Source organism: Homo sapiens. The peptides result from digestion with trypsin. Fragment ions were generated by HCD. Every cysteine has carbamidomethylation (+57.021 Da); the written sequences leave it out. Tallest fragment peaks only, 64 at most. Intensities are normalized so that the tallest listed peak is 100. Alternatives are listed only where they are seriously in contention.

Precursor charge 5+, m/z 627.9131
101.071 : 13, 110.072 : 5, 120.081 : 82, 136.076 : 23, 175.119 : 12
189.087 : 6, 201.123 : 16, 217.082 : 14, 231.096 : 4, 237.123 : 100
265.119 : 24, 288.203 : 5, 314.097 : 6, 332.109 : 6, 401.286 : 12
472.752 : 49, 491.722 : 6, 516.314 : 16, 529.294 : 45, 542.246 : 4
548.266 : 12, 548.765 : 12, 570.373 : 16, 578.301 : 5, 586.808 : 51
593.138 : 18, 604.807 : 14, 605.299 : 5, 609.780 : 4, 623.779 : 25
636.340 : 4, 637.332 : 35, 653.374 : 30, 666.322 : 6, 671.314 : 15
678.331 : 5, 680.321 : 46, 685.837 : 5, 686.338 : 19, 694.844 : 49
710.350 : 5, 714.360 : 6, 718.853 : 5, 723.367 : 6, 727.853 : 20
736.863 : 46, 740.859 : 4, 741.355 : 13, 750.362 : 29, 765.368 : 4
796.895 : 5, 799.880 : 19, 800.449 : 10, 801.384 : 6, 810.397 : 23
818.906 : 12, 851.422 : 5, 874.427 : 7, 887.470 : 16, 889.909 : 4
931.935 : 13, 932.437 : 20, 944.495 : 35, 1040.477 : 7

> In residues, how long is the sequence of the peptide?
Residues: 26.

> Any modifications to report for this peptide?
Nope.

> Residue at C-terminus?
R, arginine.

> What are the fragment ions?
175.119 (y1), 288.203 (y2), 401.286 (y3), 516.314 (y4), 653.374 (y5), 800.449 (y6), 887.470 (y7), 944.495 (y8), 472.752 (y8^2+), 529.294 (y9^2+), 586.808 (y10^2+), 637.332 (y11^2+), 694.844 (y12^2+), 265.119 (b2), 542.246 (b9^2+), 623.779 (b10^2+), 680.321 (b11^2+), 736.863 (b12^2+), 810.397 (b13^2+), 874.427 (b14^2+), 931.935 (b15^2+), 750.362 (b19^3+), 685.837 (y12-H2O^2+), 686.338 (y12-NH3^2+), 671.314 (b11-H2O^2+), 727.853 (b12-H2O^2+), 801.384 (b13-H2O^2+), 237.123 (a2), 189.087 (int DT-CO), 201.123 (int TV), 217.082 (int DT), 231.096 (int TE), 314.097 (int DTD-H2O), 332.109 (int DTD), 101.071 (Q immonium), 110.072 (H immonium), 120.081 (F immonium), 136.076 (Y immonium), 932.437 (b15^2+ isotope)

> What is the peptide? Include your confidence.
TYTETVNHHYLLFQDTDLGSFHDLLR
Assignment confidence: secure, 99%

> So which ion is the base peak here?
The peak at m/z 237.123 is the ion a2, which here means the first 2 residues (TY), charge 1+, minus CO.